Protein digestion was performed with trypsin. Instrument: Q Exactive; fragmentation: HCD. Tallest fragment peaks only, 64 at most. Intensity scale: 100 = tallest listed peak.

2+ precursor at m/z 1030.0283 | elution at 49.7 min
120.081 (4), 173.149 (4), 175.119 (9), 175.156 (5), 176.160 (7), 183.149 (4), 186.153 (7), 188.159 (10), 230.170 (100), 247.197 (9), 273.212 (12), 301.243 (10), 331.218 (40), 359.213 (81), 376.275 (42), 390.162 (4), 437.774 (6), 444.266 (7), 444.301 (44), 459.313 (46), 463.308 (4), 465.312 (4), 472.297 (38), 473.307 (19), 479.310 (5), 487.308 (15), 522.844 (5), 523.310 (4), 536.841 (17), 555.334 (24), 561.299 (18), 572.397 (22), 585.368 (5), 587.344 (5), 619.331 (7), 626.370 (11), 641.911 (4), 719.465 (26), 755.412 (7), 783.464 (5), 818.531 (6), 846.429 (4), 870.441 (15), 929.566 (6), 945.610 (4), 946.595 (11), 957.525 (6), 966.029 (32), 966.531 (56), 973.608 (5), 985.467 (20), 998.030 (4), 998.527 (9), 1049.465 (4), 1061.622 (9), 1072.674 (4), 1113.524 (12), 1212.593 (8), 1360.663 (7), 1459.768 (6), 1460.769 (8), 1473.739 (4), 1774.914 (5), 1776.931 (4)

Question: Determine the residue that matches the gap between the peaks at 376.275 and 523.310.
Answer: The peaks are 147.035 apart, matching methionine (M) with oxidation with residue mass 147.035.

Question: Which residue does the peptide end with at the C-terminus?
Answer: K, lysine.

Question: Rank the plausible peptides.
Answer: (+229.16)-EIM(+15.99)AEDDQVFLM(+15.99)K(+229.16) (very high, 99%)

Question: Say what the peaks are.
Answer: F immonium 120.081 | cleaved tag 230.170 | a_1 331.218 | b_1 359.213 | y_1 376.275 | a_2 444.301 | y_2-CH4SO 459.313 | b_2 472.297 | y_2 523.310 | b_3-CH4SO 555.334 | y_3-CH4SO 572.397 | b_3 619.331 | b_4-CH4SO 626.370 | y_4-CH4SO 719.465 | b_5-CH4SO 755.412 | y_4 783.464 | y_5-CH4SO 818.531 | b_6-CH4SO 870.441 | y_6-CH4SO 946.595 | b_7-CH4SO 985.467 | p-CH4SO^2 998.030 | b_7 1049.465 | y_7-CH4SO 1061.622 | b_8-CH4SO 1113.524 | b_9-CH4SO 1212.593

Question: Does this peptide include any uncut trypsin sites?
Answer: No, none.